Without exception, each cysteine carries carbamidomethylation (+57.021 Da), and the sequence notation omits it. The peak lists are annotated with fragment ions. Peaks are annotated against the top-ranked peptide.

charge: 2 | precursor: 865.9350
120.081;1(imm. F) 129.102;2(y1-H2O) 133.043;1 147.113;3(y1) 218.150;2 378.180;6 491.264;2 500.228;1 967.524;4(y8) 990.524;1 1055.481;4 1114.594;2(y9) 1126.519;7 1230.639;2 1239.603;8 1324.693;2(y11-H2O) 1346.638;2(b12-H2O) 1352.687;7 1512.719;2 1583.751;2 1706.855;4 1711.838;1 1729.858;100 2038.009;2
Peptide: TTADDLFPLFDKYGK
P(correct): 60%
Other possibilities: another sequence or form - 40%
Observed mass: 1729.855 Da

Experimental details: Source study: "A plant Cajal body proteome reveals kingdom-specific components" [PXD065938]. Biological source: Nicotiana benthamiana. Experimental condition: material: leaf nuclear fractions and isolated Cajal bodies; extract: fluorescence-activated sorted nuclei and particles, crosslink reversed; method: label-free, Orbitrap Exploris 480, top20 HCD; pooled peak list. The protease here was trypsin. Note that fragments of known charge are reported as if singly charged.